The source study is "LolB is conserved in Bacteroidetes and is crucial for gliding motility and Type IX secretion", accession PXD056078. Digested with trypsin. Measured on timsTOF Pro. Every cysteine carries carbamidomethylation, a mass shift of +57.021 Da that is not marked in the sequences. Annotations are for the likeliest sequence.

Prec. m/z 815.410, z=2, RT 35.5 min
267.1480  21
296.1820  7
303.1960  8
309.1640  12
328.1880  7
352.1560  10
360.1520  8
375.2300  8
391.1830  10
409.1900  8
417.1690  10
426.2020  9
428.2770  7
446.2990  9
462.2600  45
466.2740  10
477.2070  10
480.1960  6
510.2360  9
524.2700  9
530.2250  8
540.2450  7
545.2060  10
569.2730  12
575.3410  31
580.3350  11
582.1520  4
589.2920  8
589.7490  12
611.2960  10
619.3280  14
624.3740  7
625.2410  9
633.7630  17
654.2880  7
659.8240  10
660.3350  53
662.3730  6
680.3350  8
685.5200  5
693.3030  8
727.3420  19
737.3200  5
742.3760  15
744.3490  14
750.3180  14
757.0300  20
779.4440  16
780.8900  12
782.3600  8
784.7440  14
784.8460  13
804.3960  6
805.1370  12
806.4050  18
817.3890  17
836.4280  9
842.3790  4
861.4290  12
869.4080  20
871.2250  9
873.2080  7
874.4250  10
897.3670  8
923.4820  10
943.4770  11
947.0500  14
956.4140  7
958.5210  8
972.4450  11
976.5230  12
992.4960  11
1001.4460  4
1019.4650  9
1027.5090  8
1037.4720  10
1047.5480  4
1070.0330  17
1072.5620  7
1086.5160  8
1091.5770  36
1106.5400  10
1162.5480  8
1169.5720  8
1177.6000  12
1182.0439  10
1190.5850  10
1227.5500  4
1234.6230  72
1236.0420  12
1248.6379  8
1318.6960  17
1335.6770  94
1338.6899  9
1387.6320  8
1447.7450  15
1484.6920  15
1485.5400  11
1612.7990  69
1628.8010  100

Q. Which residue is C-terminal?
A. Lysine, i.e. K.

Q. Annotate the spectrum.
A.
- a2, 267.15
- internal-TGSN, 360.15
- y3, 375.23
- y4, 462.26
- b5, 540.25
- y5, 575.34
- b6, 654.29
- y13-NH3 2+, 659.82
- b7-H2O, 737.32
- prec-H2O 2+, 806.41
- b9, 956.41
- y9-H2O, 958.52
- y9, 976.52
- b10-H2O, 1037.47
- y10-H2O, 1072.56
- y11, 1177.60
- y12, 1234.62
- y13, 1335.68

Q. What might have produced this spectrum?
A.
- FFTGSNTNSVISEVK (very high)

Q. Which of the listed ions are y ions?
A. y3, y4, y5, y9, y11, y12 and y13.

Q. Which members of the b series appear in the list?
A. b5, b6 and b9.

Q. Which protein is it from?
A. Nucleotide-binding universal stress protein, UspA family (SAMN05444388_12132, A0A1M5VZE2), residues 126 to 140.